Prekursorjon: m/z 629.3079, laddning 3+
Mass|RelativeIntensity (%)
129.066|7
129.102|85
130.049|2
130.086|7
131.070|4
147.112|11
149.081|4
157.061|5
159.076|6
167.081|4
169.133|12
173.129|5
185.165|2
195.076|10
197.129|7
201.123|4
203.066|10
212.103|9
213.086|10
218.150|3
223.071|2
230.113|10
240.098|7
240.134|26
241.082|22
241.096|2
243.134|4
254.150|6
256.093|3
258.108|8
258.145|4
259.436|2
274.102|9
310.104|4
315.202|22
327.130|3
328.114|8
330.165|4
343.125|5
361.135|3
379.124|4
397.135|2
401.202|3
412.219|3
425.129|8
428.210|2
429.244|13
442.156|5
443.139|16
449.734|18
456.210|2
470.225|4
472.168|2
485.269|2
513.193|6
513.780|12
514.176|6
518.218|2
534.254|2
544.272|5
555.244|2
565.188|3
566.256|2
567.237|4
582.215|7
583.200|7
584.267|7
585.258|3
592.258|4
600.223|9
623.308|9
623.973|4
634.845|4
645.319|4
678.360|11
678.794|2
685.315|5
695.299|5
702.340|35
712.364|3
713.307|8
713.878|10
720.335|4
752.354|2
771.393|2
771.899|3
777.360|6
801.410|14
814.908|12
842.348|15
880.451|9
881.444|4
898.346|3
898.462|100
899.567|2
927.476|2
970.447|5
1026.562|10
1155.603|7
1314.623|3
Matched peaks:
* 898.462 = y9
* 129.102 = y1-18
* 702.340 = y7
* 240.134 = int(EK-18)
* 241.082 = b2-17
* 315.202 = y3
* 449.734 = y9^2+
* 443.139 = b4-17
* 842.348 = b8-18
* 801.410 = y8
* 429.244 = y4
* 814.908 = y16^2+
* 169.133 = int(PV-28)
* 513.780 = y10^2+
* 678.360 = y13^2+
* 147.112 = y1
* 203.066 = int(SD)
* 1026.562 = y10
* 713.878 = y14^2+
* 230.113 = a2
* 623.308 = p-18^3+
* 274.102 = int(SDA)
* 600.223 = b6-18
* 212.103 = int(NP)
* 880.451 = y9-18
* 713.307 = b7-18
* 258.108 = b2
* 328.114 = b3-17
* 130.086 = y1-17
* 584.267 = int(PVGTDN)
* 197.129 = int(PV)
* 240.098 = b2-18
* 1155.603 = y11
* 514.176 = b5-17
* 777.360 = b15-18^2+
* 513.193 = b5-18
* 254.150 = int(PVG)
* 159.076 = int(AS)
* 970.447 = b9-18
* 442.156 = b4-18
* 544.272 = y5
* 685.315 = y7-17
* 258.145 = int(EK)
* 201.123 = y2-17
* 645.319 = y6
* 634.845 = y12^2+
* 470.225 = int(PVGTD)
* 330.165 = int(SLE)
* 720.335 = b14-18^2+
* 243.134 = int(LE)
* 401.202 = int(ASLE)
* 218.150 = y2
* 412.219 = y4-17
* 771.899 = y15^2+ iso1
* 327.130 = b3-18
* 361.135 = int(SDAS)
* 256.093 = int(SDA-18)
* 534.254 = b10-18^2+
* 771.393 = y15^2+
Candidate: QESDASLEKPVGTDNPAK (0.99)
PTMs: none | Calculated monoisotopic mass: 1884.9065 Da | Precursor mass error: -2.5 ppm | Explained intensity: 81% | Cleavages seen: 16 of 17 | Residues the ladder does not order: Q1-E2

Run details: organism=Marchantia polymorpha. Digest: trypsin. Which instrument and fragmentation? Orbitrap Exploris 480 and HCD.